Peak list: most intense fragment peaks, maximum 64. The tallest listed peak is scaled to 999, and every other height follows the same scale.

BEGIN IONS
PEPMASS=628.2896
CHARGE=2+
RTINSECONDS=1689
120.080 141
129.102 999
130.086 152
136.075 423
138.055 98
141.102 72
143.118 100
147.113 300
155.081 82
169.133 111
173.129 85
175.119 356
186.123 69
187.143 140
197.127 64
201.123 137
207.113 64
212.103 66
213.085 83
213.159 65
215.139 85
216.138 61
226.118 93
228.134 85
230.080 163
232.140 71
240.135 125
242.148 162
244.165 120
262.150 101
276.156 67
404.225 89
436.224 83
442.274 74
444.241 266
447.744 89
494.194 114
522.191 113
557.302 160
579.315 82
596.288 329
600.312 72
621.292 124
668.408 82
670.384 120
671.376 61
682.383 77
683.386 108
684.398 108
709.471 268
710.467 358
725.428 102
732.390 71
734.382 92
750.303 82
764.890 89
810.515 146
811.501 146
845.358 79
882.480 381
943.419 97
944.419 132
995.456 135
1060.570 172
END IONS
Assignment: (pyro)-QGESHLDAM(ox)LR 90%
Chemical formula: C51H82N16O19S; Cleavages seen: 5 of 10; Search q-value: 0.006; Precursor neutral mass: 1254.565 Da; Residues whose order the peaks leave open: Q1-S4, A8-L10
Peak identities:
| m/z | ion |
|---|---|
| 175.119 | y1 |
| 404.225 | y7-CH4SO++ |
| 436.224 | y7++ |
| 442.274 | y4-CH4SO |
| 494.194 | a5 |
| 522.191 | b5 |
| 557.302 | y5-CH4SO |
| 596.288 | prec-CH4SO++ |
| 621.292 | y5 |
| 670.384 | y6-CH4SO |
| 734.382 | y6 |
| 750.303 | b7 |

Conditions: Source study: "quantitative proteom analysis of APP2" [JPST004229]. Taxonomy: Arabidopsis thaliana. enzyme=trypsin. MS/MS on Orbitrap Exploris 480, fragmentation by HCD.